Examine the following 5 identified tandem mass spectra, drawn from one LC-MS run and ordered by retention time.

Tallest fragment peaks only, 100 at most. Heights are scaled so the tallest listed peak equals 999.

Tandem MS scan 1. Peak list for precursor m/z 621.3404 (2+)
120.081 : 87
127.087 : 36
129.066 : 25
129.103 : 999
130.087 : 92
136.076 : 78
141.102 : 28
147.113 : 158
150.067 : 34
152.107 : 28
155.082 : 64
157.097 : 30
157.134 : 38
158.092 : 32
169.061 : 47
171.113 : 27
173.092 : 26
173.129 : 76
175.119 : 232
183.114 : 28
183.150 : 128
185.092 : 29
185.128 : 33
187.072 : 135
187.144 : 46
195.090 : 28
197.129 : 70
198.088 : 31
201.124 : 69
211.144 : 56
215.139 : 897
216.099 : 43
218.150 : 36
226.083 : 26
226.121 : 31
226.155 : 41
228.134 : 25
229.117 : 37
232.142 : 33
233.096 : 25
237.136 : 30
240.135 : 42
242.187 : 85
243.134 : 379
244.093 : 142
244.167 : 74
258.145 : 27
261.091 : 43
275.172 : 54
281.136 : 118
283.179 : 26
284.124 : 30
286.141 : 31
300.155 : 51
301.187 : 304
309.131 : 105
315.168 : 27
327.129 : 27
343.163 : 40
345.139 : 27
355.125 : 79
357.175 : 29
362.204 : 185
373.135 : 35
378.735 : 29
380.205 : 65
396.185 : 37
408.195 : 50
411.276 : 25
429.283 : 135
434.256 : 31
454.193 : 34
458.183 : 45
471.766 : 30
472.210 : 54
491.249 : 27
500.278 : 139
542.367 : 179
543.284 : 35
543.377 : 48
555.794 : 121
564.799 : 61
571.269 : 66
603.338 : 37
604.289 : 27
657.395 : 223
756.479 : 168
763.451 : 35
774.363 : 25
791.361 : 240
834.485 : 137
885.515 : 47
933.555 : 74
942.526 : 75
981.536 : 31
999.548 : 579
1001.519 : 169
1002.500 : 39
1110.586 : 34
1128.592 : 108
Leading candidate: LEGGEVDLKGPK, 99%
Modifications: none | Residues the ladder does not order: none
Ions assigned:
| m/z | ion |
|---|---|
| 147.113 | y_1 |
| 244.167 | y_2 |
| 301.187 | y_3 |
| 429.283 | y_4 |
| 542.367 | y_5 |
| 657.395 | y_6 |
| 378.735 | y_7(2+) |
| 942.526 | y_9 |
| 471.766 | y_9(2+) |
| 999.548 | y_10 |
| 500.278 | y_10(2+) |
| 1128.592 | y_11 |
| 564.799 | y_11(2+) |
| 243.134 | b_2 |
| 300.155 | b_3 |
| 357.175 | b_4 |
| 129.103 | y_1-H2O |
| 130.087 | y_1-NH3 |
| 226.155 | y_2-H2O |
| 283.179 | y_3-H2O |
| 434.256 | y_8-H2O(2+) |
| 981.536 | y_10-H2O |
| 1110.586 | y_11-H2O |
| 555.794 | y_11-H2O(2+) |
| 491.249 | b_10-NH3(2+) |
| 215.139 | a_2 |
| 127.087 | internal-GP-CO |
| 155.082 | internal-GP |
| 169.061 | internal-EG-H2O |
| 187.072 | internal-EG |
| 201.124 | internal-EV-CO |
| 226.083 | internal-EGG-H2O |
| 229.117 | internal-EV |
| 242.187 | internal-LK |
| 244.093 | internal-EGG |
| 286.141 | internal-GEV |
| 343.163 | internal-GGEV |
| 373.135 | internal-EGGE |

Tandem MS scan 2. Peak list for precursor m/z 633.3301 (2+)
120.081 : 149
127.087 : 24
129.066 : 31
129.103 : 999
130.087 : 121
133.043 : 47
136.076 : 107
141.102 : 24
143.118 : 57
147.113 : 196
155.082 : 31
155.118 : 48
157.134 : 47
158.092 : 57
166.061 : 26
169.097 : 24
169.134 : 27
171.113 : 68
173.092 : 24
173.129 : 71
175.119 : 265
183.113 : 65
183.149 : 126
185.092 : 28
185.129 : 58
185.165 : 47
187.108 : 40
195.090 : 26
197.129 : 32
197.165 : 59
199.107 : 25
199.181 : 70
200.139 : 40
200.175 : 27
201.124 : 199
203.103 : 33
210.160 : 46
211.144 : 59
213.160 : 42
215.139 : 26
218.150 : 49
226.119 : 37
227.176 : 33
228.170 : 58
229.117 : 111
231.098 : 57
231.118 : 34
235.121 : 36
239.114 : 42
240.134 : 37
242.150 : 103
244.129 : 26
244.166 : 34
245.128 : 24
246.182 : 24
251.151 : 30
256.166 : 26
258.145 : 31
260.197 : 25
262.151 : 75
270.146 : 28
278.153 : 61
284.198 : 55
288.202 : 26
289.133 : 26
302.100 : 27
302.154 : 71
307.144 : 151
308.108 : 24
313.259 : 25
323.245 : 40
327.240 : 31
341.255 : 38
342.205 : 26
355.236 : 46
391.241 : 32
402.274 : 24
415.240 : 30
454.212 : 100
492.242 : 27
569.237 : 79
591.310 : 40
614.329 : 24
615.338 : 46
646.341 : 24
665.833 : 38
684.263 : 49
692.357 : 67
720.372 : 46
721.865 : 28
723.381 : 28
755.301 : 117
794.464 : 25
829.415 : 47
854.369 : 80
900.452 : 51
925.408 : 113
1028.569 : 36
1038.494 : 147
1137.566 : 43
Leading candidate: KVIAVADDFC[Carbamidomethyl]K, 99%
Modifications: carbamidomethylation on C10 | Residues the ladder does not order: none
Ions assigned:
| m/z | ion |
|---|---|
| 147.113 | y_1 |
| 307.144 | y_2 |
| 454.212 | y_3 |
| 569.237 | y_4 |
| 684.263 | y_5 |
| 755.301 | y_6 |
| 854.369 | y_7 |
| 925.408 | y_8 |
| 1038.494 | y_9 |
| 1137.566 | y_10 |
| 228.170 | b_2 |
| 341.255 | b_3 |
| 129.103 | y_1-H2O |
| 130.087 | y_1-NH3 |
| 289.133 | y_2-H2O |
| 210.160 | b_2-H2O |
| 211.144 | b_2-NH3 |
| 323.245 | b_3-H2O |
| 200.175 | a_2 |
| 313.259 | a_3 |
| 242.150 | internal-AVA |
| 284.198 | internal-VIA |
| 302.100 | internal-ADD |
| 355.236 | internal-IAVA |
| 120.081 | immonium F |
| 133.043 | immonium C(cam) |
Likely also present: EVIIAKDEVAHTVTESR (3+, m/z 633.01): y_1 175.119, b_2 229.117, y_2 262.151, b_3 342.205, y_4 492.242, y_5 591.310, y_6 692.357, y_7 829.415, y_8 900.452

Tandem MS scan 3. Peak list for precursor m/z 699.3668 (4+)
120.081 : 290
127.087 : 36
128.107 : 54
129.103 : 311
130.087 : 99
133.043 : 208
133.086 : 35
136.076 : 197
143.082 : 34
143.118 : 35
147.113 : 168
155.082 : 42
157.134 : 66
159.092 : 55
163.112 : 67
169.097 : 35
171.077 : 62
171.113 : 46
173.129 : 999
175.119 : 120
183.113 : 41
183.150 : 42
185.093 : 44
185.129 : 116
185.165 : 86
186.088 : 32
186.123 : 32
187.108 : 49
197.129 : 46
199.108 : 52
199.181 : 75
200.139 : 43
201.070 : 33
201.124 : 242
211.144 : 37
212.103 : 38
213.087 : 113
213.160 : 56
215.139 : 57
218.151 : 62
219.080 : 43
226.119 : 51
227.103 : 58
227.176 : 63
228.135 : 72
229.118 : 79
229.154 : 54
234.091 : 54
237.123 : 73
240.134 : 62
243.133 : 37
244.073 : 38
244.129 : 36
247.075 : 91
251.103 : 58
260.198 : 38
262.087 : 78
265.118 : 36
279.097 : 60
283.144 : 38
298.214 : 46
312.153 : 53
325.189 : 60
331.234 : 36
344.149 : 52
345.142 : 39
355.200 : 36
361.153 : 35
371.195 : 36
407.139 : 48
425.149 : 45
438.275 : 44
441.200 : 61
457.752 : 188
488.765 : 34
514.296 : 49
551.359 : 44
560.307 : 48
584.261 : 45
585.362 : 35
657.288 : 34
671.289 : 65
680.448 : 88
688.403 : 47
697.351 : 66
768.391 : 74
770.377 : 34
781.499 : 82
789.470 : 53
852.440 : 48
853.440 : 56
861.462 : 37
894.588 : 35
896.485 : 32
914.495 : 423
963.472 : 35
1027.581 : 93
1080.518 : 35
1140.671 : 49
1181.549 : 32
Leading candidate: SLC[Carbamidomethyl]TYFSDKDPGGLLLLPEKNDLAK, 90%
Modifications: carbamidomethylation on C3 | Residues the ladder does not order: S1-L2, T4-D10, P11-L15, P18-E19, N21-D22
Ions assigned:
| m/z | ion |
|---|---|
| 147.113 | y_1 |
| 218.151 | y_2 |
| 331.234 | y_3 |
| 560.307 | y_5 |
| 688.403 | y_6 |
| 914.495 | y_8 |
| 457.752 | y_8(2+) |
| 1027.581 | y_9 |
| 514.296 | y_9(2+) |
| 1140.671 | y_10 |
| 789.470 | y_15(2+) |
| 201.124 | b_2 |
| 361.153 | b_3 |
| 129.103 | y_1-H2O |
| 130.087 | y_1-NH3 |
| 200.139 | y_2-H2O |
| 896.485 | y_8-H2O |
| 183.113 | b_2-H2O |
| 173.129 | a_2 |
| 127.087 | internal-PG-CO |
| 143.118 | internal-GL-CO |
| 155.082 | internal-PG |
| 157.134 | internal-LA-CO |
| 171.113 | internal-GL |
| 183.150 | internal-LP-CO |
| 185.093 | internal-DP-CO |
| 185.129 | internal-LA |
| 199.108 | internal-PE-CO |
| 199.181 | internal-LL-CO |
| 211.144 | internal-LP |
| 212.103 | internal-PGG |
| 213.087 | internal-DP |
| 227.103 | internal-PE |
| 227.176 | internal-LL |
| 228.135 | internal-GGL |
| 229.118 | internal-DL |
| 234.091 | internal-C[Carbamidomethyl]T-CO |
| 237.123 | internal-TY-CO |
| 244.129 | internal-DK |
| 262.087 | internal-C[Carbamidomethyl]T |
| 265.118 | internal-TY |
| 325.189 | internal-PGGL |
| 355.200 | internal-PEK |
| 407.139 | internal-C[Carbamidomethyl]TY-H2O |
| 425.149 | internal-C[Carbamidomethyl]TY |
| 438.275 | internal-PGGLL |
| 551.359 | internal-PGGLLL |
| 697.351 | internal-PEKNDL |
| 120.081 | immonium F |
| 133.043 | immonium C(cam) |
| 136.076 | immonium Y |

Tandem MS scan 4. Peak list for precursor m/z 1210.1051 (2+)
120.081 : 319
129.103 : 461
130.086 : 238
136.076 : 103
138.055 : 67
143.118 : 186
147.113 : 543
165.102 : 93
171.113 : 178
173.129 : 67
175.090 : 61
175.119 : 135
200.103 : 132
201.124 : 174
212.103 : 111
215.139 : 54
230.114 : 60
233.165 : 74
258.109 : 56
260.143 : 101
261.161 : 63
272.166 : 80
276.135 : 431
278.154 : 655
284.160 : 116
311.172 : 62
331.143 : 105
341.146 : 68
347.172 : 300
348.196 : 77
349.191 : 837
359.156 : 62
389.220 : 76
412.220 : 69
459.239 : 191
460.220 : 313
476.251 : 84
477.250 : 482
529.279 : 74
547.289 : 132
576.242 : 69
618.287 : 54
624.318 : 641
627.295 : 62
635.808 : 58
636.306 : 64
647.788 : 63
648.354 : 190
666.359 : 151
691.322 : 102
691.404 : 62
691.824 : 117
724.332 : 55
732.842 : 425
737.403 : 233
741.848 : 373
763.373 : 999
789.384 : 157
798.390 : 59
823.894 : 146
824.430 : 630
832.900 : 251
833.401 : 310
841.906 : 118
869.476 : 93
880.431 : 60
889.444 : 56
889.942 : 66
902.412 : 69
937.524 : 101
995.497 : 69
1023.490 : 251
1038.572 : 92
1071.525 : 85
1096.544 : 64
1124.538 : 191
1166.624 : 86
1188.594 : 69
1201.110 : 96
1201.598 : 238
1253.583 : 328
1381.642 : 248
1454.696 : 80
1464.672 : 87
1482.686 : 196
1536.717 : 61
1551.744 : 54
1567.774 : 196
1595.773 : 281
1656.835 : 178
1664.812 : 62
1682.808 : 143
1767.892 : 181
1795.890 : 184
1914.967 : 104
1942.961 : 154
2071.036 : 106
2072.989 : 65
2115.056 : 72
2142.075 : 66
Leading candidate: AVTGYRDPYTEQTISLFQAMK, 99%
Modifications: none | Residues the ladder does not order: A1-V2, T3-R6, P8-Y9
Ions assigned:
| m/z | ion |
|---|---|
| 147.113 | y_1 |
| 278.154 | y_2 |
| 349.191 | y_3 |
| 477.250 | y_4 |
| 624.318 | y_5 |
| 737.403 | y_6 |
| 824.430 | y_7 |
| 937.524 | y_8 |
| 1038.572 | y_9 |
| 1166.624 | y_10 |
| 1656.835 | y_14 |
| 171.113 | b_2 |
| 648.354 | b_6 |
| 763.373 | b_7 |
| 1023.490 | b_9 |
| 1124.538 | b_10 |
| 1253.583 | b_11 |
| 627.295 | b_11(2+) |
| 1381.642 | b_12 |
| 691.322 | b_12(2+) |
| 1482.686 | b_13 |
| 741.848 | b_13(2+) |
| 1595.773 | b_14 |
| 798.390 | b_14(2+) |
| 1682.808 | b_15 |
| 841.906 | b_15(2+) |
| 1795.890 | b_16 |
| 1942.961 | b_17 |
| 1071.525 | b_19(2+) |
| 129.103 | y_1-H2O |
| 130.086 | y_1-NH3 |
| 260.143 | y_2-H2O |
| 459.239 | y_4-H2O |
| 460.220 | y_4-NH3 |
| 311.172 | b_4-H2O |
| 618.287 | b_11-H2O(2+) |
| 1464.672 | b_13-H2O |
| 732.842 | b_13-H2O(2+) |
| 789.384 | b_14-H2O(2+) |
| 832.900 | b_15-H2O(2+) |
| 889.444 | b_16-H2O(2+) |
| 889.942 | b_16-NH3(2+) |
| 143.118 | a_2 |
| 995.497 | a_9 |
| 1096.544 | a_10 |
| 1454.696 | a_13 |
| 1567.774 | a_14 |
| 1767.892 | a_16 |
| 1914.967 | a_17 |
| 1201.110 | p-H2O(2+) |
| 1201.598 | p-NH3(2+) |
| 173.129 | internal-VT-CO |
| 200.103 | internal-QA |
| 201.124 | internal-VT |
| 212.103 | internal-QT-H2O |
| 215.139 | internal-TI |
| 230.114 | internal-QT |
| 233.165 | internal-LF-CO |
| 258.109 | internal-EQ |
| 261.161 | internal-LF |
| 276.135 | internal-FQ |
| 331.143 | internal-QAM |
| 341.146 | internal-TEQ-H2O |
| 347.172 | internal-FQA |
| 359.156 | internal-TEQ |
| 389.220 | internal-LFQ |
| 476.251 | internal-SLFQ |
| 120.081 | immonium F |
| 136.076 | immonium Y |
| 691.824 | b_12(2+) 13C |
| 833.401 | b_15-H2O(2+) 13C |

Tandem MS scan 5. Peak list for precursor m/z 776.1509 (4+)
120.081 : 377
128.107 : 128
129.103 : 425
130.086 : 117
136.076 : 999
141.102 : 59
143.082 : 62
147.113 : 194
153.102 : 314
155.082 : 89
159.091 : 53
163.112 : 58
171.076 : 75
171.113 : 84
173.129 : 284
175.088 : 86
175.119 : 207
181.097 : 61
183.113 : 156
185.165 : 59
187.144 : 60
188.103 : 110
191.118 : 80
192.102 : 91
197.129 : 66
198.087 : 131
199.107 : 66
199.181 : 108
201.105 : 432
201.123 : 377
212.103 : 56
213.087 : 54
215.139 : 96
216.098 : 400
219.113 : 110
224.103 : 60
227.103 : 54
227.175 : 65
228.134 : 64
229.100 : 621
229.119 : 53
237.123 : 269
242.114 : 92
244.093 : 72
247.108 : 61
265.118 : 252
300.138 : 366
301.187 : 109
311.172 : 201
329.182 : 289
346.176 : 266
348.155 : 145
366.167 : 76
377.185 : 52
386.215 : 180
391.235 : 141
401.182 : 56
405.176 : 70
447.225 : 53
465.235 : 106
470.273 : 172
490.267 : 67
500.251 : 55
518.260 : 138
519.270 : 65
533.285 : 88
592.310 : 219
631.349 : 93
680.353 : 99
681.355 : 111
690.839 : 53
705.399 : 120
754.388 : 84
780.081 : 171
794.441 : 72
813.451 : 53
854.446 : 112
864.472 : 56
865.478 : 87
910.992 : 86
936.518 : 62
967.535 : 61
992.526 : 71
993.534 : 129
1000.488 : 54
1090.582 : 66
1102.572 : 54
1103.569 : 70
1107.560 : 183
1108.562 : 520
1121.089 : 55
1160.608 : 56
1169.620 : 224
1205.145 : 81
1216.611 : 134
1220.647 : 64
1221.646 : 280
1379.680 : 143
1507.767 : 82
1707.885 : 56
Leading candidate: VTYTPMAPGSYLISIKYGGPYHIGGSPFK, 99%
Modifications: none | Residues the ladder does not order: V1-T2, Y3-T4, P5-M6, G9-Y11, S14-I15, P20-H22, G24-S26, P27-F28
Ions assigned:
| m/z | ion |
|---|---|
| 147.113 | y_1 |
| 391.235 | y_3 |
| 592.310 | y_6 |
| 705.399 | y_7 |
| 1102.572 | y_10 |
| 1216.611 | y_12 |
| 1379.680 | y_13 |
| 1507.767 | y_14 |
| 754.388 | y_14(2+) |
| 1707.885 | y_16 |
| 854.446 | y_16(2+) |
| 910.992 | y_17(2+) |
| 967.535 | y_18(2+) |
| 1121.089 | y_21(2+) |
| 1169.620 | y_22(2+) |
| 780.081 | y_22(3+) |
| 1205.145 | y_23(2+) |
| 201.123 | b_2 |
| 465.235 | b_4 |
| 129.103 | y_1-H2O |
| 130.086 | y_1-NH3 |
| 518.260 | y_5-NH3 |
| 1160.608 | y_22-H2O(2+) |
| 183.113 | b_2-H2O |
| 346.176 | b_3-H2O |
| 447.225 | b_4-H2O |
| 173.129 | a_2 |
| 212.103 | internal-GGP |
| 224.103 | internal-PGS-H2O |
| 228.134 | internal-IGG |
| 242.114 | internal-PGS |
| 300.138 | internal-PMA |
| 348.155 | internal-TYT-H2O |
| 366.167 | internal-TYT |
| 405.176 | internal-PGSY |
| 631.349 | internal-PGSYLI |
| 120.081 | immonium F |
| 136.076 | immonium Y |
| 1103.569 | y_10 13C |

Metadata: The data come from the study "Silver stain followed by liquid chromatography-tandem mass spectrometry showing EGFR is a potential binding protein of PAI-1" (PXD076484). The origin of the sample is Homo sapiens. Conditions of this sample: strain: Panc-1; material: pancreatic ductal adenocarcinoma cells; treatment: pull-down with bait Flag-PAI-1; extract: anti-Flag immunoprecipitate. Proteolysis was carried out with trypsin. Acquisition: HCD on Q Exactive Plus.